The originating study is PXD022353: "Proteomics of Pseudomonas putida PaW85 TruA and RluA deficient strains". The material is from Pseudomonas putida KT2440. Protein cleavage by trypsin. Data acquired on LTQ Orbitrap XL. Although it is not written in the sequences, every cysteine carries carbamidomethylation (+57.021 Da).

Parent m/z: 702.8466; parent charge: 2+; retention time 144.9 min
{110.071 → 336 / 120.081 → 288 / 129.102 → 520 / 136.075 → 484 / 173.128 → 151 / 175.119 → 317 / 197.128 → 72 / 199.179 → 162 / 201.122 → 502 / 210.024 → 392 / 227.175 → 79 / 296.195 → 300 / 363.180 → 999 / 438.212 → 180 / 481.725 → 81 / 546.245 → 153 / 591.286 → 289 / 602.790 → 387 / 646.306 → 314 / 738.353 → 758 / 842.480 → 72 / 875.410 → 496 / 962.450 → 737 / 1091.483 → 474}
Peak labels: 175.119 (y1 +R); 363.180 (y3 +GM); 591.286 (y5 +ID); 738.353 (y6 +F); 875.410 (y7 +H); 438.212 (y7^2); 962.450 (y8 +S); 481.725 (y8^2); 1091.483 (y9 +E); 546.245 (y9^2); 602.790 (y10^2 +I); 646.306 (y11^2 +S); 201.122 (b2 +LS); 296.195 (b3-H2O); 173.128 (a2); 110.071 (immonium H); 120.081 (immonium F)
Peptide call: LSIESHFIDGMR (99%)
Molecular formula: C61H97N17O19S
Calculated mass: 1403.6867 Da
Precursor mass error: -5.8 ppm
Backbone bonds with an ion: 9 of 11
Organism: Pseudomonas putida
Measured neutral mass: 1403.679 Da
Order not fixed by the main ion series: I8-D9, G10-M11